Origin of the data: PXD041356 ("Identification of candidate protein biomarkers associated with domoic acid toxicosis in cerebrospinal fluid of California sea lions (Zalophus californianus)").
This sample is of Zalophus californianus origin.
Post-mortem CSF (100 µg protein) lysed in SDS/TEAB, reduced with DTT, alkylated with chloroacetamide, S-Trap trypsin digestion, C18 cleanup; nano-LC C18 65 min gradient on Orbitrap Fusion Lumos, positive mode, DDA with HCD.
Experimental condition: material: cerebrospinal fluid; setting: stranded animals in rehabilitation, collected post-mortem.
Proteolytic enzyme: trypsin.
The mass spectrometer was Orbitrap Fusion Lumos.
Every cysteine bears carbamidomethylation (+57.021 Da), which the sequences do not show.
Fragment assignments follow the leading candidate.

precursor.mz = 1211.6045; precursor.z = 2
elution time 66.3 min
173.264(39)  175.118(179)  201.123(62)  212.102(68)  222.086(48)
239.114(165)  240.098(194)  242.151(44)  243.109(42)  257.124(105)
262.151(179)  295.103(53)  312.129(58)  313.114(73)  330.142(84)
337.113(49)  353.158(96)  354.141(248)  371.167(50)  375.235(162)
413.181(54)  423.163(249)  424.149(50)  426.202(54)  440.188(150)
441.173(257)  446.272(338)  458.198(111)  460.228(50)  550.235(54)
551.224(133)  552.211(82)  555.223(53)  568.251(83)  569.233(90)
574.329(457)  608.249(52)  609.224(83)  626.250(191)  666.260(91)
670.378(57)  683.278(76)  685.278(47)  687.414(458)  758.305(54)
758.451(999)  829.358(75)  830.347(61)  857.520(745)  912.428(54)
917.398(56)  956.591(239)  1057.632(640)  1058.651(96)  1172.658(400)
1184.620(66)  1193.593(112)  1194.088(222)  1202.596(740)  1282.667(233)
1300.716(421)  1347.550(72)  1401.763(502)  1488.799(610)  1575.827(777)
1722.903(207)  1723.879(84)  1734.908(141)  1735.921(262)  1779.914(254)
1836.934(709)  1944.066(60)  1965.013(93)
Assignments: y1 at 175.118 | TV internal at 201.123 | b2-H2O at 239.114 | b2-NH3 at 240.098 | LQ internal at 242.151 | QN internal at 243.109 | b2 at 257.124 | y2 at 262.151 | QNS-H2O internal at 312.129 | QNS internal at 330.142 | b3-H2O at 353.158 | b3-NH3 at 354.141 | b3 at 371.167 | y3 at 375.235 | b4-H2O at 440.188 | b4-NH3 at 441.173 | y4 at 446.272 | b4 at 458.198 | b5-H2O at 568.251 | b5-NH3 at 569.233 | y5 at 574.329 | b6-NH3 at 626.250 | b7-NH3 at 683.278 | y6 at 687.414 | y7 at 758.451 | b8-H2O at 829.358 | b8-NH3 at 830.347 | y8 at 857.520 | y9 at 956.591 | y10 at 1057.632 | y11 at 1172.658 | p-H2O^2 at 1202.596 | y12 at 1300.716 | b13-H2O at 1347.550 | y13 at 1401.763 | y14 at 1488.799 | y15 at 1575.827 | y16 at 1722.903 | y17 at 1779.914 | y18 at 1836.934 | y19 at 1965.013
Hits:
* QQNSQGGFSSTQDTVVALQALSR [very high, 99%]
Calculated mass: 2421.1884 Da | Mass error: +2.5 ppm | From protein: Alpha-2-macroglobulin (LOC113922167, A0A6J2D0A8) | Protein's organism: Zalophus californianus | Observed mass: 2421.194 Da